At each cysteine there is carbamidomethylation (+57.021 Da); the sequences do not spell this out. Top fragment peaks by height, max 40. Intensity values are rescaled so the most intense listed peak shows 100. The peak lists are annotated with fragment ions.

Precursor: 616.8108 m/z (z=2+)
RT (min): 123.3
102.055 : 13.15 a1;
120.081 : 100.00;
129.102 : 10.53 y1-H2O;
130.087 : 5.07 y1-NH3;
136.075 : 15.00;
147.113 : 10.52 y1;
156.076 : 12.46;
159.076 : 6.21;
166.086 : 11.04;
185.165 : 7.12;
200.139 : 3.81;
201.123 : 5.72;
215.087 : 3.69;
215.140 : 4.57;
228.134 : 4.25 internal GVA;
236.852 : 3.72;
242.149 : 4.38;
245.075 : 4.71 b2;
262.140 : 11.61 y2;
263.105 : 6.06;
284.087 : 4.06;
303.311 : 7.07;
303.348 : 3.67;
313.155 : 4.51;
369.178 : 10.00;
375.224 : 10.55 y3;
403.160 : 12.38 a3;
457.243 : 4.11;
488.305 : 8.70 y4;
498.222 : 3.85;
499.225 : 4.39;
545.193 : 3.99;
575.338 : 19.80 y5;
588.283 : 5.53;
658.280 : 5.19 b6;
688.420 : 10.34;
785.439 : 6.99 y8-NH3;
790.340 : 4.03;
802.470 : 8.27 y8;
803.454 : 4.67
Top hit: EDWGVASLIDK
Match confidence: high
Modified residues: none; Theoretical neutral mass: 1231.6085 Da; Mass error: -1.2 ppm; Bond coverage: 7 of 10; Observed mass: 1231.607 Da; Termini: one end was not made by the enzyme

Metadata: Digestion of the proteins employed trypsin. How were the ions fragmented? By HCD.